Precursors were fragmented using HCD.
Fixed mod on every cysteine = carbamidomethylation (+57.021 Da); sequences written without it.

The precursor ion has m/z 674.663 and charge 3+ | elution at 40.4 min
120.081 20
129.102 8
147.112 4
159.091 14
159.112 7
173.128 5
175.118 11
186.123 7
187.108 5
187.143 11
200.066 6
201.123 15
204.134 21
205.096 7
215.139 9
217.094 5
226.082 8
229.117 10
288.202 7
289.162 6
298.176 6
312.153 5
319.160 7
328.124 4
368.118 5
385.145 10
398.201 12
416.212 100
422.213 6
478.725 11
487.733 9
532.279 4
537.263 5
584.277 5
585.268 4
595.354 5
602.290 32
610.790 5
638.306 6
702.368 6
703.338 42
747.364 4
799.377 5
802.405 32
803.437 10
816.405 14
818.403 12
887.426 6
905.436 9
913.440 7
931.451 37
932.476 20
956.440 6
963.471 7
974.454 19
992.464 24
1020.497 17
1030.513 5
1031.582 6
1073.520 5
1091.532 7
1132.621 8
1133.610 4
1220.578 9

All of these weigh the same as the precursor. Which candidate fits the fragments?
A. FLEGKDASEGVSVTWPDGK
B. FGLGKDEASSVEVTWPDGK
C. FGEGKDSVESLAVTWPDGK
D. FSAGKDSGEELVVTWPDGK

FGLGKDEASSVEVTWPDGK, labeled B. Matches (b and y ions) = 9 for A, 18 for B, 11 for C and 9 for D.

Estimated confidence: 0.99
Annotation: imm(F) = 120.081; y1-H2O = 129.102; y1 = 147.112; imm(W) = 159.091; int VT-CO = 173.128; y2-H2O = 186.123; y2-NH3 = 187.108; int VT = 201.123; y2 = 204.134; b2 = 205.096; int VE = 229.117; y3 = 319.160; y4-H2O = 398.201; y4 = 416.212; b10-H2O²⁺ = 487.733; b11-H2O²⁺ = 537.263; y5-H2O = 584.277; y5-NH3 = 585.268; y5 = 602.290; b12²⁺ = 610.790; y12²⁺ = 638.306; y6 = 703.338; b7 = 747.364; y7 = 802.405; b8 = 818.403; b9-H2O = 887.426; b9 = 905.436; y8-H2O = 913.440; y8 = 931.451; b10-H2O = 974.454; b10 = 992.464; y9 = 1030.513; b11-H2O = 1073.520; b11 = 1091.532; b12 = 1220.578